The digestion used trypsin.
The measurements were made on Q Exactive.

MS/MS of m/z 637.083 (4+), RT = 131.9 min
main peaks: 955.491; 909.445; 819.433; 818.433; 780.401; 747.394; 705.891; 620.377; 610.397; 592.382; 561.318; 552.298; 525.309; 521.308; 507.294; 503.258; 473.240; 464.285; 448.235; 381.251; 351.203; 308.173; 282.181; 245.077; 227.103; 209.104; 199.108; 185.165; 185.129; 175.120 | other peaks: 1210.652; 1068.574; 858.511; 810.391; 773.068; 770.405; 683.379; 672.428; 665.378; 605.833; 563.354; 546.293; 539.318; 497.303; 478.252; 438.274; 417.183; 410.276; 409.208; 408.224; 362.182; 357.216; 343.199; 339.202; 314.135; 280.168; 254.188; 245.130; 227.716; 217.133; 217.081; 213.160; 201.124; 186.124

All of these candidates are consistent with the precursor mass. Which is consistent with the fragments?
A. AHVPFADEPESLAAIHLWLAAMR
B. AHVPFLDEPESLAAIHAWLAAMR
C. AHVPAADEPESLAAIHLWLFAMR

Choice B (AHVPFLDEPESLAAIHAWLAAMR).

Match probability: 99%
Ions assigned:
y1	175.120
b2	209.104
b3	308.173
int. PES	314.135
int. SLAA	343.199
y4	448.235
int. PFLD	473.240
y8++	478.252
y15+++	546.293
b5	552.298
y5	561.318
y11++	605.833
b6	665.378
y13++	705.891
y6	747.394
y14++	770.405
b7	780.401
y7	818.433
b8	909.445
y8	955.491
y9	1068.574
y11	1210.652